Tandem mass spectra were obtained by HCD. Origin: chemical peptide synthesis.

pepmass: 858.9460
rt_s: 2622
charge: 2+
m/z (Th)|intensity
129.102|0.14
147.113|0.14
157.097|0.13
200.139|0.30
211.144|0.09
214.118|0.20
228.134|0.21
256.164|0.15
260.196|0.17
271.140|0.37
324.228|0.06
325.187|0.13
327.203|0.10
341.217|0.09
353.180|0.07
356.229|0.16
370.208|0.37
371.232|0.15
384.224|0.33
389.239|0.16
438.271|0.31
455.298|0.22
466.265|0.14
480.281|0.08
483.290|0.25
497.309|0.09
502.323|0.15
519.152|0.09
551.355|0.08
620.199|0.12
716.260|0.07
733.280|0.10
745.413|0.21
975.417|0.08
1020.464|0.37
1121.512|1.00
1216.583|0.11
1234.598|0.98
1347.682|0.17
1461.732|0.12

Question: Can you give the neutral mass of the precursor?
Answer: Computed: 1715.877 Da. Method: (m/z − 1.00728) × 2.

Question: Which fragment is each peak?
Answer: 147.113 y1, 260.196 y2, 389.239 y3, 502.323 y4, 745.413 y6, 1020.464 y8, 1121.512 y9, 1234.598 y10, 1347.682 y11, 1461.732 y12, 157.097 b2, 256.164 b3, 370.208 b4, 483.290 b5, 371.232 y3-H2O, 1216.583 y10-H2O, 353.180 b4-NH3, 466.265 b5-NH3, 129.102 a2, 455.298 a5, 200.139 internal NI-CO, 214.118 internal VN, 228.134 internal NI, 271.140 internal GVN, 327.203 internal VNI, 341.217 internal NIL, 384.224 internal GVNI, 519.152 internal C[+57.0215]DNE

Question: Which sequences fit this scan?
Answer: VGVNILTC[+57.0215]DNEIELK (prob. 0.99)

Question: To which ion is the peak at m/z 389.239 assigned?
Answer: The peak at m/z 389.239 comes from y3, that is, the last 3 residues (ELK), charge 1+.

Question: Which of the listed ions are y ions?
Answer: y1, y2, y3, y4, y6, y8, y9, y10, y11 and y12.

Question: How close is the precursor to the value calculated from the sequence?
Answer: The computed m/z is 858.9455; the error is therefore +0.6 ppm.